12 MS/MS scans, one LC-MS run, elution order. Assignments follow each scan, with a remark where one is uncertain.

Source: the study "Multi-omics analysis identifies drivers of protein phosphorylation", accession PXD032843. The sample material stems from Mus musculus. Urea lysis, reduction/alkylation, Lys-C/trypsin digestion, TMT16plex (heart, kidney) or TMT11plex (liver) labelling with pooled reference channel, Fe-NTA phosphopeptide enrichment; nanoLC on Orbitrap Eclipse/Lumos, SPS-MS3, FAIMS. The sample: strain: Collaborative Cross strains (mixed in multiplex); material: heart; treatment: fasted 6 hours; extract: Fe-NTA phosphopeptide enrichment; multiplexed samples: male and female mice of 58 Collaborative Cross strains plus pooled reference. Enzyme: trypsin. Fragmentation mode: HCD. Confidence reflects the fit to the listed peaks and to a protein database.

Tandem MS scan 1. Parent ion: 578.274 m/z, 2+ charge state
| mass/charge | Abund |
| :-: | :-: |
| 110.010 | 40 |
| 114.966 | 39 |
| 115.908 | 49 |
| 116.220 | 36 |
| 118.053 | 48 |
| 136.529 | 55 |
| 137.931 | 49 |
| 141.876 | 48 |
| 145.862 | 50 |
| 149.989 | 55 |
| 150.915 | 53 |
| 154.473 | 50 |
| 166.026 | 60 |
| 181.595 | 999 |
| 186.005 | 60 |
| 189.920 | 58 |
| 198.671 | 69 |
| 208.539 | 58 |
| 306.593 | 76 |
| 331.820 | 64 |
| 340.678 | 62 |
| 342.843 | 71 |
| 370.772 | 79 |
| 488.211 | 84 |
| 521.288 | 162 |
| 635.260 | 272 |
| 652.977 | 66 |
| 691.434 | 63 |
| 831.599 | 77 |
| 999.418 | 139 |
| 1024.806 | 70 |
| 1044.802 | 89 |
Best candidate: unidentified

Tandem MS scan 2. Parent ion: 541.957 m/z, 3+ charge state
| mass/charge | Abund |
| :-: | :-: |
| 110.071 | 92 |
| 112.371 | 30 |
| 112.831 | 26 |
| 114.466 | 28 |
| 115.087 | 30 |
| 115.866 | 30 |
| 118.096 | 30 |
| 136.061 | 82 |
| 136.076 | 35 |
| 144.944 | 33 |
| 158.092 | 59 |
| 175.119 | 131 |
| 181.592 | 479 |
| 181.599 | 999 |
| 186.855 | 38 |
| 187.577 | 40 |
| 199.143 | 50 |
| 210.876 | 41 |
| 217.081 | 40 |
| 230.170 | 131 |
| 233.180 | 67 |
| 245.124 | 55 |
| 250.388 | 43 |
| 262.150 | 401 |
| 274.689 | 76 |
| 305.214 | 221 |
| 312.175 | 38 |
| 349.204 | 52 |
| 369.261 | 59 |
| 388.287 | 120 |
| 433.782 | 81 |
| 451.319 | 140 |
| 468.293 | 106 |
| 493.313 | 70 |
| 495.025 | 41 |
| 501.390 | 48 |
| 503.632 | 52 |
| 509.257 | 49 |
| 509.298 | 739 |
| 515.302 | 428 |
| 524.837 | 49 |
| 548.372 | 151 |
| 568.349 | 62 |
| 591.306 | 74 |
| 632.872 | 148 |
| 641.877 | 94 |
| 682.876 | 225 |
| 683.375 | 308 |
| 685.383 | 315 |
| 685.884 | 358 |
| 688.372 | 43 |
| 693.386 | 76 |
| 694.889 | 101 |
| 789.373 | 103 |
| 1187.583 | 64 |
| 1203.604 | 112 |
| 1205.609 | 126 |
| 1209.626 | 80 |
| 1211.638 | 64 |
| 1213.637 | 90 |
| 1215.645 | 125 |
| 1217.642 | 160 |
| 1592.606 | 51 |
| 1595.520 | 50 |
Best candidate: (+304.21)-K(+304.21)ES(+79.97)LSESR
Match confidence: high
Runners-up: nothing close
Bond coverage: 5 of 7
From protein: Kv channel-interacting protein 2 (Kcnip2, Q3YAB3)
Taxon: Mus musculus
Matched peaks: 175.119 (y1+), 262.150 (y2+), 591.306 (y5+), 369.261 (b1++), 433.782 (b2++), 158.092 (y1-NH3+), 245.124 (y2-NH3+), 789.373 (y7-H3PO4+), 468.293 (b3-H3PO4++), 524.837 (b4-H3PO4++), 568.349 (b5-H3PO4++), 632.872 (b6-H3PO4++), 509.298 (prec-H3PO4+++), 305.214 (tag ion)

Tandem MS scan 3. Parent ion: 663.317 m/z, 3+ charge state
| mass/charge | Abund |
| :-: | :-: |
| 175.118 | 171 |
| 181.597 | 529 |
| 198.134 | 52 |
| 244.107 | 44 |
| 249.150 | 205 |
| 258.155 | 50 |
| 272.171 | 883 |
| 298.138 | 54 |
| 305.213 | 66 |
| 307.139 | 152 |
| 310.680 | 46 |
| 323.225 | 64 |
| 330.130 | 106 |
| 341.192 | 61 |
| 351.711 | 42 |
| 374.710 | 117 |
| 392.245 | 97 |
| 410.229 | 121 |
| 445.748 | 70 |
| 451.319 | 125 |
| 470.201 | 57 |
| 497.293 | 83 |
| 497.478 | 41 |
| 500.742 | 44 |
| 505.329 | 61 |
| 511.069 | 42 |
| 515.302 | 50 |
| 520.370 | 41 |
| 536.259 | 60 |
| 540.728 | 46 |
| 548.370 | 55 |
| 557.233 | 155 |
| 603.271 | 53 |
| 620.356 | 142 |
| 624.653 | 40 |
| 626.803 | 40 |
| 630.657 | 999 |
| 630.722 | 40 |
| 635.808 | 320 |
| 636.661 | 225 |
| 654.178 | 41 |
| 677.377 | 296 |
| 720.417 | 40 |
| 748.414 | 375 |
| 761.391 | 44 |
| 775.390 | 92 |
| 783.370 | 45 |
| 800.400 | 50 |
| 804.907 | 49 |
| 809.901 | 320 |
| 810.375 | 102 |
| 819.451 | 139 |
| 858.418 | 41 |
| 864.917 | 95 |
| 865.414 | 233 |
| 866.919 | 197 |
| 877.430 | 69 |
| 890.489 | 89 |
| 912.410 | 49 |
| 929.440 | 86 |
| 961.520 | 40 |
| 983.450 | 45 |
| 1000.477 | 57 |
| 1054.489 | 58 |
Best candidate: no confident match

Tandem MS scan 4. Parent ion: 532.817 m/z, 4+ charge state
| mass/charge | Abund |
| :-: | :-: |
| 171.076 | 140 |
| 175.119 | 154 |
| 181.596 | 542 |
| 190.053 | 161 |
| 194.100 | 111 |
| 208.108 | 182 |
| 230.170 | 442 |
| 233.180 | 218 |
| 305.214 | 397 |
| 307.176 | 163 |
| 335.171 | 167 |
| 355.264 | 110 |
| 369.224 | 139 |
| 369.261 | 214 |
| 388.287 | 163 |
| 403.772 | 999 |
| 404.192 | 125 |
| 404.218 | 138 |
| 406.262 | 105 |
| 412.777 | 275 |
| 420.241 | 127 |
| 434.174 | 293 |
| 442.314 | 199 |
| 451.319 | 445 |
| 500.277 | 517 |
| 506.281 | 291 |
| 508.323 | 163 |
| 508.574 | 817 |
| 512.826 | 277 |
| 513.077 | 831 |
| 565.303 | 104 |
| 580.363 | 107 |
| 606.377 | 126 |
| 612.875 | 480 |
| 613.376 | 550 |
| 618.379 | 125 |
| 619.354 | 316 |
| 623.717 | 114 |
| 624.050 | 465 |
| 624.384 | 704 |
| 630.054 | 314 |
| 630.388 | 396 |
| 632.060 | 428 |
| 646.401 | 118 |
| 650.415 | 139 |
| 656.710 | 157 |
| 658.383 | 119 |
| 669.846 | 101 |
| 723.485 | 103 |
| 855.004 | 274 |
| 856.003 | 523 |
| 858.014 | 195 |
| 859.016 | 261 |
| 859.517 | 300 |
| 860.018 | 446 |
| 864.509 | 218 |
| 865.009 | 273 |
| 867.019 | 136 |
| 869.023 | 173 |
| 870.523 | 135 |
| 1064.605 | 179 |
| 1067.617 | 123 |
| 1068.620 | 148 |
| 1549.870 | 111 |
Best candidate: (+304.21)-K(+304.21)S(+79.97)PEDK(+304.21)K(+304.21)
Match confidence: medium
Runners-up: nothing close
Matched peaks: 451.319 (y1+), 442.314 (y2++), 612.875 (y5++), 369.261 (b1++), 403.772 (b2-H3PO4++), 508.323 (prec-H3PO4++++), 305.214 (tag ion), 613.376 (y5++ M+1)

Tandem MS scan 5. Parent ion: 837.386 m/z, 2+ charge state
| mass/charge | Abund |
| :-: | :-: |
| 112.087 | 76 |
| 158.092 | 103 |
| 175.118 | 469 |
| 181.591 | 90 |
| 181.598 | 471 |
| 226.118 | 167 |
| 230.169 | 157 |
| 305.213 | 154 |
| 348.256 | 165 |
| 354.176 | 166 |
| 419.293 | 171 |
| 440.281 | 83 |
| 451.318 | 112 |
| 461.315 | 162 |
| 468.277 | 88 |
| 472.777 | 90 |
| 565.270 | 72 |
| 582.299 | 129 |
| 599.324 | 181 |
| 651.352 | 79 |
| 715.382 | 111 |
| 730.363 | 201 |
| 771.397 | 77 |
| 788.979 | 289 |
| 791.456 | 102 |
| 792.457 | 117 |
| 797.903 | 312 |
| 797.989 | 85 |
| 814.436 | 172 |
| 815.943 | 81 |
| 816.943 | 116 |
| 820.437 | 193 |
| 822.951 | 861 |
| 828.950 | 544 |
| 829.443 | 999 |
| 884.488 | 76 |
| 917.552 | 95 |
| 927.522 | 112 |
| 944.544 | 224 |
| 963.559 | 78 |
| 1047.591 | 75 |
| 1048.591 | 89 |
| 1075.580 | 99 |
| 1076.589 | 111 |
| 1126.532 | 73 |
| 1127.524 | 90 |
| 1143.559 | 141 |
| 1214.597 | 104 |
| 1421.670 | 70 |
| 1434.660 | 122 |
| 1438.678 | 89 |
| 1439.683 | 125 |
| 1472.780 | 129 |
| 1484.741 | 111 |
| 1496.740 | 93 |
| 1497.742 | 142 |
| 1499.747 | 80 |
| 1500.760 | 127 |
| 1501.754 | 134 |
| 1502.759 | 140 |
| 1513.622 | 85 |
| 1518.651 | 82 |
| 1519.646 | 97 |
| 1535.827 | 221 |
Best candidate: (+304.21)-YSQSIY(+79.97)MQNR
Match confidence: very low
Runners-up: (+304.21)-YSQS(+79.97)IYMQNR (very low); (+304.21)-YS(+79.97)QSIYMQNR (very low)
Matched peaks (top candidate): 175.118 (y1+), 468.277 (b1+), 1126.532 (b6+), 158.092 (y1-NH3+), 440.281 (a1+), 112.087 (imm R-NH3), 305.213 (tag ion)

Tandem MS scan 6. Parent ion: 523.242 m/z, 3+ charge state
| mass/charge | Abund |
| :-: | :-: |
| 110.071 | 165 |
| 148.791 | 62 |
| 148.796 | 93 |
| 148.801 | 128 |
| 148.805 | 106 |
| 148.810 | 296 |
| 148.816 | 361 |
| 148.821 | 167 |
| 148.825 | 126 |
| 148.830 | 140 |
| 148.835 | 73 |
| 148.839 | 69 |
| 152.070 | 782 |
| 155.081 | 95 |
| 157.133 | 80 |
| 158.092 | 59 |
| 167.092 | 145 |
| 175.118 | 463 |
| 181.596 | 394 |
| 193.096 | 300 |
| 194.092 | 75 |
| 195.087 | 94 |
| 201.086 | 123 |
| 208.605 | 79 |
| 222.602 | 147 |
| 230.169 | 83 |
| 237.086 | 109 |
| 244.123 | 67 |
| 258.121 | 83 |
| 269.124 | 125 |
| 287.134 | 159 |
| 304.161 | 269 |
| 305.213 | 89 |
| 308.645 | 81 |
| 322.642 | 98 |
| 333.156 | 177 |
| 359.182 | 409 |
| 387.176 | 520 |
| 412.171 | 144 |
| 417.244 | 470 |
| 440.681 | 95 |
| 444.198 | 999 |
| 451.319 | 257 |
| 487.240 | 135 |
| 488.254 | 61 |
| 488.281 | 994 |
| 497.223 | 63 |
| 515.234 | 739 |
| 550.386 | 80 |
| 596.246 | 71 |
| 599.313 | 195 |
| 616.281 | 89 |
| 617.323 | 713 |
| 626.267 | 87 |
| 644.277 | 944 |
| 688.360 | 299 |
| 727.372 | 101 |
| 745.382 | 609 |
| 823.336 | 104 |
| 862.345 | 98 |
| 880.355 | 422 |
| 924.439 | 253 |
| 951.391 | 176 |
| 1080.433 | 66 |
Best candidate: unassigned

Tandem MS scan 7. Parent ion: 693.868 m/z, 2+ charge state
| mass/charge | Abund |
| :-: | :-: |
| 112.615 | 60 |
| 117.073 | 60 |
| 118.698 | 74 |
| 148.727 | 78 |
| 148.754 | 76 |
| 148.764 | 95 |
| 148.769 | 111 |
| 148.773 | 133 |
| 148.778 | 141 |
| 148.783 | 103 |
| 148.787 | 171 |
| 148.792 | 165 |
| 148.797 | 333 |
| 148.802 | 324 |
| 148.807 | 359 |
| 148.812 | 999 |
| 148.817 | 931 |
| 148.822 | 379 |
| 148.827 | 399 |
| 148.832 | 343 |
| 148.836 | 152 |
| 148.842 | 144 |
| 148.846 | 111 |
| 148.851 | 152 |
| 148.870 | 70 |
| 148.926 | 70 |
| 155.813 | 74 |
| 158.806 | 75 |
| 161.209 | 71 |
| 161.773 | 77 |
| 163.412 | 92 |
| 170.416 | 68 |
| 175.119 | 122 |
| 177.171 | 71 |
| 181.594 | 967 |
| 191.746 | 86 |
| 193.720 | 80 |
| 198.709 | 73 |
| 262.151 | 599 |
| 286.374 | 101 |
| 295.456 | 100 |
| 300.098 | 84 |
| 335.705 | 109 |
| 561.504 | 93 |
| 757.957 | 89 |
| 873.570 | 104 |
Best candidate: no peptide assigned

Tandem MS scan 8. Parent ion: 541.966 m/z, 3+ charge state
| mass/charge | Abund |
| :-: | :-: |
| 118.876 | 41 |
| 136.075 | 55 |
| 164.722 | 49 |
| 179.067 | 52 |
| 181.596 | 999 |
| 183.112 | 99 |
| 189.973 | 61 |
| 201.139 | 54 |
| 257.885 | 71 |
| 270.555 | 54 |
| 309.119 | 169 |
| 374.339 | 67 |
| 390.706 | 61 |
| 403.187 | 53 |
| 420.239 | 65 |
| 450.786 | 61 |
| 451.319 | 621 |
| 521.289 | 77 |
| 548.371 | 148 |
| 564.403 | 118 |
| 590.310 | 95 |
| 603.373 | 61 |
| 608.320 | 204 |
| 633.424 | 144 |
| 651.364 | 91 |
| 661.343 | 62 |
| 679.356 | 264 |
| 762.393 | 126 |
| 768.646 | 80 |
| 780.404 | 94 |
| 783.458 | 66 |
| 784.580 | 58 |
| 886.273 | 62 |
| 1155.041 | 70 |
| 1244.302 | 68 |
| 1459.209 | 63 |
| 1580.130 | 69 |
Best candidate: (+304.21)-DTSATLS(+79.97)LK(+304.21)
Match confidence: high
Runners-up: nothing close
Bond coverage: 7 of 8
From protein: Nascent polypeptide-associated complex subunit alpha, muscle-specific form (Naca, P70670)
Taxon: Mus musculus
Matched peaks: 451.319 (y1+), 564.403 (y2+), 420.239 (b1+), 521.289 (b2+), 608.320 (b3+), 679.356 (b4+), 780.404 (b5+), 633.424 (y3-H3PO4+), 590.310 (b3-H2O+), 661.343 (b4-H2O+), 762.393 (b5-H2O+), 651.364 (a4+)

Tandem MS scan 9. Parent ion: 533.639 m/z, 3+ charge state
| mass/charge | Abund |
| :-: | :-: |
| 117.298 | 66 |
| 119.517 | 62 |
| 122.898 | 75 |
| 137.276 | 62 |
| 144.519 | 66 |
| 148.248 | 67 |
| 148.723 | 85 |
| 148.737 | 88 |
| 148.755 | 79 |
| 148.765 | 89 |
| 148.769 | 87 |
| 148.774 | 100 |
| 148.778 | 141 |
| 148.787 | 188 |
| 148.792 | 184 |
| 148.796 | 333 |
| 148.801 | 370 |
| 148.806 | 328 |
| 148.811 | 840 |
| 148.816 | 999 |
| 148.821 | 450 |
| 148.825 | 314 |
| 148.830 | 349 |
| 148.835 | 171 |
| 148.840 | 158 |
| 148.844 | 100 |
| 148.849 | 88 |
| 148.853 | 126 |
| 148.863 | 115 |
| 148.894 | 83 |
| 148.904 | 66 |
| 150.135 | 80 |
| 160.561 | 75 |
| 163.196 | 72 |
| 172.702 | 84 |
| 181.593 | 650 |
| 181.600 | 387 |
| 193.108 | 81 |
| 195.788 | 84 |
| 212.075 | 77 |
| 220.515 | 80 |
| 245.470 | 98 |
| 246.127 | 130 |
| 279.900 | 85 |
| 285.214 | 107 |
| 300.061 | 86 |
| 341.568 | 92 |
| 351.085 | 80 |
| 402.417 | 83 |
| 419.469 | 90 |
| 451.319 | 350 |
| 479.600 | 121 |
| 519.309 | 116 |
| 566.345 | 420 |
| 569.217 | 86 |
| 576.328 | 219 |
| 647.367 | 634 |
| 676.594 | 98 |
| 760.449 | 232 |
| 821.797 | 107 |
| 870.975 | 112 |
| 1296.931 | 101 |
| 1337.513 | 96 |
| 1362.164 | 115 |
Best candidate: (+304.21)-VDGALC(+57.02)LDK(+304.21)
Match confidence: fairly high
Runners-up: nothing close
Bond coverage: 6 of 8
From protein: Hemopexin (Hpx, Q91X72)
Taxon: Mus musculus
Matched peaks: 451.319 (y1+), 566.345 (y2+), 519.309 (b2+), 576.328 (b3+), 647.367 (b4+), 760.449 (b5+)

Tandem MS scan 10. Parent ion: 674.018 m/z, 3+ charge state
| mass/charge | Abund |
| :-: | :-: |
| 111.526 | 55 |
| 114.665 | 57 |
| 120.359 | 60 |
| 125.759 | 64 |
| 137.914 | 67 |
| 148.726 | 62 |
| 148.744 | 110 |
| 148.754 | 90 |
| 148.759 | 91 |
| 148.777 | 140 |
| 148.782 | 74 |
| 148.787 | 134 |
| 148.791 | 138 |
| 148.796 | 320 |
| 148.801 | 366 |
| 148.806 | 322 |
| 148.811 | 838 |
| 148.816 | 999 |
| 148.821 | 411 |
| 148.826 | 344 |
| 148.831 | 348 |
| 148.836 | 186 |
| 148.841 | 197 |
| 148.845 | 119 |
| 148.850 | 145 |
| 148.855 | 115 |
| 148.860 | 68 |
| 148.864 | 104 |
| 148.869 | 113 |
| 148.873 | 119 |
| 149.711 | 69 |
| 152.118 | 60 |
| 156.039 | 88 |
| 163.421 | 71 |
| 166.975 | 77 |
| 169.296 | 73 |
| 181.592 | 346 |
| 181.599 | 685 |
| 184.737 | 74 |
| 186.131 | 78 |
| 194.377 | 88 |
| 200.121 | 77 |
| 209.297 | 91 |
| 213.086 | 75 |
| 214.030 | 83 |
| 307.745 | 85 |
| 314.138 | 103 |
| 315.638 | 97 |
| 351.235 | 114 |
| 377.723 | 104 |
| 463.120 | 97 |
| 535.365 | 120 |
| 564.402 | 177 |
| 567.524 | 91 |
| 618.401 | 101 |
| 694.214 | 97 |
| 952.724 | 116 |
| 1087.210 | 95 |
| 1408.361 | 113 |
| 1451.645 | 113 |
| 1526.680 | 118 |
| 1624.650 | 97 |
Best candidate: no peptide assigned

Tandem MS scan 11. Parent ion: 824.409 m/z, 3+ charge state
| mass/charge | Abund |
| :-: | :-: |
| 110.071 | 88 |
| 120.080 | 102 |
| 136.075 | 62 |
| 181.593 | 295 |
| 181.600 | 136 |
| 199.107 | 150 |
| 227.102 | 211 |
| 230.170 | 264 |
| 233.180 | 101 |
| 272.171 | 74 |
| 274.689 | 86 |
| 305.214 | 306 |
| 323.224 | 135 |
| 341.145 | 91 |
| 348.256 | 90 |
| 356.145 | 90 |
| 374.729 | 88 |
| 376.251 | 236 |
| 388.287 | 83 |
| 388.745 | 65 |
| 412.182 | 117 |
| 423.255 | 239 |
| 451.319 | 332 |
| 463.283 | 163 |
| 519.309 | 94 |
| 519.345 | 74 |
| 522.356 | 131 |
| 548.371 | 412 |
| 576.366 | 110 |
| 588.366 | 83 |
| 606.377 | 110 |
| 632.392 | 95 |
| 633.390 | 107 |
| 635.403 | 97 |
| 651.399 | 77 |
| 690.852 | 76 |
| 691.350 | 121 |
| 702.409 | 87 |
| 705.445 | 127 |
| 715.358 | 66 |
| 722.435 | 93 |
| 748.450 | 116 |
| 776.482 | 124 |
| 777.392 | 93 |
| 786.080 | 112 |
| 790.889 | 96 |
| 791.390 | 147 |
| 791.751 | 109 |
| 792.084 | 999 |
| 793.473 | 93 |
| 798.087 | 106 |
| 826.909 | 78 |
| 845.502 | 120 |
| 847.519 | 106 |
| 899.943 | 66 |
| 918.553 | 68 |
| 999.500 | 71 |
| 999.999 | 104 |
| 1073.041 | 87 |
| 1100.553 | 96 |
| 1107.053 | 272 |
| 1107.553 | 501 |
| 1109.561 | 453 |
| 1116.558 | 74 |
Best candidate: unknown

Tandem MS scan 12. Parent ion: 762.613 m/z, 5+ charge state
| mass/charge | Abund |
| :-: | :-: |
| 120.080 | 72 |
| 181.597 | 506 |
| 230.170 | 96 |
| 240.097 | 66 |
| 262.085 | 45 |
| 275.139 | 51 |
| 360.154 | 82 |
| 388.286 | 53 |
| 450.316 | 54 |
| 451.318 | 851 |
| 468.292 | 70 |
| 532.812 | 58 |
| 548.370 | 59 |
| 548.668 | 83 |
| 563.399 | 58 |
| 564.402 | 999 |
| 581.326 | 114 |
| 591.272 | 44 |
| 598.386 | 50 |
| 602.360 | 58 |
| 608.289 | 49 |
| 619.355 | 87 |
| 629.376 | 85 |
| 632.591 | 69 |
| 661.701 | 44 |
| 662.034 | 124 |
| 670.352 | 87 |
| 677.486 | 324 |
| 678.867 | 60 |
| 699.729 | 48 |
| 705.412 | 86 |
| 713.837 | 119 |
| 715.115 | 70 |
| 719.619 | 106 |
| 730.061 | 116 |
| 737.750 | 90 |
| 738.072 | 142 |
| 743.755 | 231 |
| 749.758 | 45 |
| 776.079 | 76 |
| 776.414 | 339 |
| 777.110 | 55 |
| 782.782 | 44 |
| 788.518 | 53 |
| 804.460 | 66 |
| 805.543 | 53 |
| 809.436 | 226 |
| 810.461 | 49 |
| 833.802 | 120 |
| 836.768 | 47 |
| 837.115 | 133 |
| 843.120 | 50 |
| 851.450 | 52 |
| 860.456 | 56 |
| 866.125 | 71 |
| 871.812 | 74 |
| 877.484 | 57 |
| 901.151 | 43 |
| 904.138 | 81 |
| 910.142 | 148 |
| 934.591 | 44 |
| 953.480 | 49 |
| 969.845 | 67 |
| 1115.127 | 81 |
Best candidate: (+304.21)-EK(+304.21)S(+79.97)EFK(+304.21)LELDDVTSNM(+15.99)EQIIK(+304.21)
Match confidence: high
Runners-up: nothing close
Bond coverage: 13 of 20
Matched peaks: 451.318 (y1+), 564.402 (y2+), 677.486 (y3+), 805.543 (y4+), 934.591 (y5+), 581.326 (b6+++), 662.034 (b8+++), 699.729 (b9+++), 738.072 (b10+++), 776.414 (b11+++), 809.436 (b12+++), 843.120 (b13+++), 910.142 (b15+++), 788.518 (y4-NH3+), 468.292 (b3-H3PO4++), 532.812 (b4-H3PO4++), 1115.127 (b11-H3PO4++), 262.085 (internal NM(+15.99)), 120.080 (imm F)